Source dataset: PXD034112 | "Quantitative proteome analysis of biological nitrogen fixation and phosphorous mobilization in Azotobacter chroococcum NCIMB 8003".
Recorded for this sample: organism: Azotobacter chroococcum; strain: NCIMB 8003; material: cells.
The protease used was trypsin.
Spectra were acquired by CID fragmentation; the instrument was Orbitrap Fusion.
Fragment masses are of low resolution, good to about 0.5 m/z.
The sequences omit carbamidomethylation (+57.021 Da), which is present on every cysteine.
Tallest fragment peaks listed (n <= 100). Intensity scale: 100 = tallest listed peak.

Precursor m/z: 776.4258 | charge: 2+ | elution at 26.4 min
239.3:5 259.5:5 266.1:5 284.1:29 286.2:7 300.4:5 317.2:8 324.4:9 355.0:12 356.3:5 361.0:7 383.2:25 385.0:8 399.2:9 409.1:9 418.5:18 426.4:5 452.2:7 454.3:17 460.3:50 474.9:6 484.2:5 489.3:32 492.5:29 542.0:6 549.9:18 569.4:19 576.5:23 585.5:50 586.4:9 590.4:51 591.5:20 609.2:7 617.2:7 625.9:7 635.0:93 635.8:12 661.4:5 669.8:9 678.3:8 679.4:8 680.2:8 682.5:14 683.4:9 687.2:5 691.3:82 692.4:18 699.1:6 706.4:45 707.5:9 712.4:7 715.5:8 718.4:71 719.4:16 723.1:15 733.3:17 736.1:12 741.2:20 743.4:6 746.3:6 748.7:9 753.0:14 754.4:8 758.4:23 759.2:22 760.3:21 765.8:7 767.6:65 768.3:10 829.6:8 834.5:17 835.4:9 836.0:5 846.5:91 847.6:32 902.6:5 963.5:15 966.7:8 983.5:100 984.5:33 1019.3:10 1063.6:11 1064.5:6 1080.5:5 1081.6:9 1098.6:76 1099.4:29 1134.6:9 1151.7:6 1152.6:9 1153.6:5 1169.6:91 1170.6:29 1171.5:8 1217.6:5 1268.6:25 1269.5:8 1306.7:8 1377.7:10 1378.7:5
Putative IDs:
1. AVIVADHQQTATAAR, near certain, 99%
PTMs: none
Chemical formula: C65H110N22O22
Monoisotopic mass: 1550.8165 Da
Mass error: +13.2 ppm
Intensity explained: 69%
Backbone bonds with an ion: 13 of 14
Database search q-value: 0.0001
Stretches of unproven order: A1-V2
Matched peaks:
266.1,b(3)-H2O
284.1,b(3)
317.2,y(3)
383.2,b(4)
426.4,a(5)
454.3,b(5)
489.3,y(5)
492.5,y(9)++
549.9,y(10)++
569.4,b(6)
585.5,y(11)++
590.4,y(6)
591.5,y(6) isotope
625.9,y(12)-H2O++
635.0,y(12)++
691.3,y(13)++
706.4,b(7)
707.5,b(7) isotope
718.4,y(7)
719.4,y(7) isotope
767.6,p-H2O++
834.5,b(8)
835.4,b(8) isotope
846.5,y(8)
847.6,y(8) isotope
983.5,y(9)
984.5,y(9) isotope
1063.6,b(10)
1064.5,b(10) isotope
1080.5,y(10)-H2O
1081.6,y(10)-NH3
1098.6,y(10)
1099.4,y(10) isotope
1134.6,b(11)
1151.7,y(11)-H2O
1152.6,y(11)-NH3
1153.6,y(11)-NH3 isotope
1169.6,y(11)
1170.6,y(11) isotope
1217.6,b(12)-H2O
1268.6,y(12)
1269.5,y(12) isotope
1306.7,b(13)
1377.7,b(14)
1378.7,b(14) isotope